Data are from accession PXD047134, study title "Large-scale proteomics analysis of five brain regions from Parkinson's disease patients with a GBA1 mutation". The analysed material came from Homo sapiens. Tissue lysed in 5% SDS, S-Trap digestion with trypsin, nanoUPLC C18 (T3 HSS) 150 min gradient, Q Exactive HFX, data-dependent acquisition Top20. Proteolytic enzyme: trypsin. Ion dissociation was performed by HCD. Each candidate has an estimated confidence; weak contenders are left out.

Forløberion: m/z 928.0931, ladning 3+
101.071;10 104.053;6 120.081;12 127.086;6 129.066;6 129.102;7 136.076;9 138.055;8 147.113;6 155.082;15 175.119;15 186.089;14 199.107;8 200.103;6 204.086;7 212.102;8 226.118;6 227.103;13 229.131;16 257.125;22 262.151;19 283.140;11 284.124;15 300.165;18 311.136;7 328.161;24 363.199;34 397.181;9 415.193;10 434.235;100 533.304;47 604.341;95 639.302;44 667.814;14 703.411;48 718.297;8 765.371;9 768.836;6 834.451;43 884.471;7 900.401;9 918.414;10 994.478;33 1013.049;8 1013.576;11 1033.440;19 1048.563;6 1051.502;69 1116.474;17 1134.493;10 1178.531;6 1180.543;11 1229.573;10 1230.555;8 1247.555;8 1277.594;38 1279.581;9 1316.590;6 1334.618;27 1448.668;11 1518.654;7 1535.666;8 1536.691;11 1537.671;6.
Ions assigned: 175.119 = y1 +R; 262.151 = y2 +S; 363.199 = y3 +T; 434.235 = y4 +A; 533.304 = y5 +V; 604.341 = y6 +A; 703.411 = y7 +V; 834.451 = y8 +M; 994.478 = y9 +C(cam); 1051.502 = y10 +G; 1180.543 = y11 +E; 1277.594 = y12 +P; 639.302 = y12 2+; 667.814 = y13 2+ +G; 129.066 = b2 +GA; 186.089 = b3 +G; 257.125 = b4 +A; 328.161 = b5 +A; 415.193 = b6 +S; 718.297 = b9 +STD; 918.414 = b11 +SL; 1033.440 = b12 +D; 1134.493 = b13 +T; 1334.618 = b15 +LS; 1518.654 = y15-NH3; 397.181 = b6-H2O; 900.401 = b11-H2O; 1116.474 = b13-H2O; 1229.573 = b14-H2O; 1316.590 = b15-H2O; 101.071 = a2; 229.131 = a4; 300.165 = a5; 127.086 = internal-GP-CO; 155.082 = internal-GP; 199.107 = internal-PE-CO; 200.103 = internal-AGA; 227.103 = internal-PE; 284.124 = internal-GPE; 104.053 = M immonium
Matches:
1) GAGAASSTDSLDTLSNGPEGC(cam)MVAVATSR	0.99
Modified residues: carbamidomethylation on C21
Elemental formula: C110H184N34O46S2
Bonds covered: 23 of 28
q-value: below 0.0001
From protein: Neurofilament heavy polypeptide (NEFH, P12036)
Position in protein: 67-95
Species: Homo sapiens